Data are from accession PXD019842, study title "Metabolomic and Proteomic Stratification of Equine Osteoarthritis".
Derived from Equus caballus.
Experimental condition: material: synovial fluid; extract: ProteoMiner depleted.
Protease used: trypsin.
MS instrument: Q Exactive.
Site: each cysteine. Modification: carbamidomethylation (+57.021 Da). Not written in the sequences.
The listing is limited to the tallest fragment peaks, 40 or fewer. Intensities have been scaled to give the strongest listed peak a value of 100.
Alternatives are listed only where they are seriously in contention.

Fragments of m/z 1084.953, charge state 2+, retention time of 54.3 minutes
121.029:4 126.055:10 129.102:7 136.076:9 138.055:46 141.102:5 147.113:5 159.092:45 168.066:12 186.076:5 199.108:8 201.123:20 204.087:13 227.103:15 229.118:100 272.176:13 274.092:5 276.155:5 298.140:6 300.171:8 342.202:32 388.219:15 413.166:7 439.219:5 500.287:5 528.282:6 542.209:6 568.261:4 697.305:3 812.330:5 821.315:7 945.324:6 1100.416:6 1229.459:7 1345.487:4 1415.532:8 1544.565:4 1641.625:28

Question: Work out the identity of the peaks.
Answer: 129.102 [y1-H2O], 136.076 [Imm-Y], 147.113 [y1], 159.092 [Imm-W], 199.108 [PE-CO internal], 201.123 [a2], 227.103 [PE internal], 229.118 [b2], 272.176 [LW-CO internal], 276.155 [y2], 298.140 [PEA internal], 300.171 [LW internal], 342.202 [b3], 413.166 [PEAD internal], 439.219 [y3], 500.287 [a4], 528.282 [b4], 542.209 [PEADE internal], 568.261 [y4], 697.305 [y5], 812.330 [y6], 821.315 [y13++], 1100.416 [y8], 1229.459 [y9], 1415.532 [y11], 1544.565 [y12], 1641.625 [y13]

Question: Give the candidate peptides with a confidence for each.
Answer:
1. VELWPEADECQDEEYEK, probability 0.99